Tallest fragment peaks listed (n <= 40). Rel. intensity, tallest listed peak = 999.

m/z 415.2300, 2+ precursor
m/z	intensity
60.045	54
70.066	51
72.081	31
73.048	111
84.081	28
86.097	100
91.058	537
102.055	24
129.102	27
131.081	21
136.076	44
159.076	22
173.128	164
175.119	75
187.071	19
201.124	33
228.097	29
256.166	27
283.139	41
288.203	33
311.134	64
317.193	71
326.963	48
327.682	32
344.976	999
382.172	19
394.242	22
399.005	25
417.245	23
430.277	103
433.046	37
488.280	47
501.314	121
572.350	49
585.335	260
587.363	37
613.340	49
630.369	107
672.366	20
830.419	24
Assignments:
175.119: y1 +R
317.193: y3 +AA
430.277: y4 +I
501.314: y5 +A
572.350: y6 +A
187.071: b2 +EG
311.134: b4-18
382.172: b5-18
102.055: a1
159.076: a2
86.097: imm(L/I)
Candidate sequences: {"EGAAAIAAR": "99%"}
Formula: C34H60N12O12; Calculated monoisotopic mass: 828.4454 Da; Matched intensity: 18%; Bonds covered: 6 of 8; Order not fixed by the main ion series: E1-G2

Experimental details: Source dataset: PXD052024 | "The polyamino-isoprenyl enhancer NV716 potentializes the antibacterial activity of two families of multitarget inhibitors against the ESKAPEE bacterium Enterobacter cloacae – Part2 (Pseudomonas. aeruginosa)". The sample comes from Pseudomonas aeruginosa BWHPSA046. Sample conditions: strain: PAO1; material: total cell lysate; extract: streptavidin enrichment of desthiobiotin-clicked proteins. enzyme=trypsin. Recorded on Q Exactive Plus. Fragment peaks have been charge-reduced to 1+ wherever their charge could be determined.